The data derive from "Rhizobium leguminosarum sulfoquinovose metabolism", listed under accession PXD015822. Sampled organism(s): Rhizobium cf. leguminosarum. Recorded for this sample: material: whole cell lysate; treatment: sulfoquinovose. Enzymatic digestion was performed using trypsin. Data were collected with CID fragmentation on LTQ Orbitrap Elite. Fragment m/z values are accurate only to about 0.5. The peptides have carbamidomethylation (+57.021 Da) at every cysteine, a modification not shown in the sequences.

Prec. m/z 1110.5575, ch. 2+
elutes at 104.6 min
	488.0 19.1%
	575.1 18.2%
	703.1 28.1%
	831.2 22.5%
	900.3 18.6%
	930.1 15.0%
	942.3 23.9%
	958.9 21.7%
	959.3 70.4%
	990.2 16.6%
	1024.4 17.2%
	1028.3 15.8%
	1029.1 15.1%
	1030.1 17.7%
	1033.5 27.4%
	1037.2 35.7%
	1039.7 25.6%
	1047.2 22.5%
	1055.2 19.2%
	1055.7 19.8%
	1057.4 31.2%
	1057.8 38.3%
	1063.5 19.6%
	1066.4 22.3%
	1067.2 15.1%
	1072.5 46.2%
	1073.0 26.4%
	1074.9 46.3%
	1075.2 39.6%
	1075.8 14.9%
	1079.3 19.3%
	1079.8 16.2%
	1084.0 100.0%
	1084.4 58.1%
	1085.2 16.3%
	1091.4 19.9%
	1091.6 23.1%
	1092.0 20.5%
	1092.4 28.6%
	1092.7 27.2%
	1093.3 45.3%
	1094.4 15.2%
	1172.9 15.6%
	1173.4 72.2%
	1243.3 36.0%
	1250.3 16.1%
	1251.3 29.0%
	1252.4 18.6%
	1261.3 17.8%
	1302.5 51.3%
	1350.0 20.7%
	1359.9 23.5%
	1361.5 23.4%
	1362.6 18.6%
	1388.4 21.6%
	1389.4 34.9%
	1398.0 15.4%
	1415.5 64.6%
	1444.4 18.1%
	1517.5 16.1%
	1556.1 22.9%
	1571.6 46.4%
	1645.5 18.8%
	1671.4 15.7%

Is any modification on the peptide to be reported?
Nope.

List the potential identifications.
AESVMMGVLETIQQQSNNIK [confident]

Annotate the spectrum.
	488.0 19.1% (y4)
	575.1 18.2% (y5)
	703.1 28.1% (y6)
	831.2 22.5% (y7)
	900.3 18.6% (b9-H2O)
	930.1 15.0% (none)
	942.3 23.9% (y8-NH3)
	958.9 21.7% (none)
	959.3 70.4% (y8)
	990.2 16.6% (none)
	1024.4 17.2% (none)
	1028.3 15.8% (none)
	1029.1 15.1% (none)
	1030.1 17.7% (none)
	1033.5 27.4% (none)
	1037.2 35.7% (none)
	1039.7 25.6% (none)
	1047.2 22.5% (b10)
	1055.2 19.2% (none)
	1055.7 19.8% (none)
	1057.4 31.2% (none)
	1057.8 38.3% (none)
	1063.5 19.6% (none)
	1066.4 22.3% (none)
	1067.2 15.1% (none)
	1072.5 46.2% (y9)
	1073.0 26.4% (none)
	1074.9 46.3% (y19^2)
	1075.2 39.6% (none)
	1075.8 14.9% (none)
	1079.3 19.3% (none)
	1079.8 16.2% (none)
	1084.0 100.0% (none)
	1084.4 58.1% (none)
	1085.2 16.3% (none)
	1091.4 19.9% (none)
	1091.6 23.1% (none)
	1092.0 20.5% (none)
	1092.4 28.6% (none)
	1092.7 27.2% (none)
	1093.3 45.3% (none)
	1094.4 15.2% (none)
	1172.9 15.6% (none)
	1173.4 72.2% (y10)
	1243.3 36.0% (none)
	1250.3 16.1% (none)
	1251.3 29.0% (none)
	1252.4 18.6% (none)
	1261.3 17.8% (b12)
	1302.5 51.3% (y11)
	1350.0 20.7% (none)
	1359.9 23.5% (none)
	1361.5 23.4% (none)
	1362.6 18.6% (none)
	1388.4 21.6% (none)
	1389.4 34.9% (b13)
	1398.0 15.4% (none)
	1415.5 64.6% (y12)
	1444.4 18.1% (none)
	1517.5 16.1% (b14)
	1556.1 22.9% (none)
	1571.6 46.4% (y14)
	1645.5 18.8% (b15)
	1671.4 15.7% (none)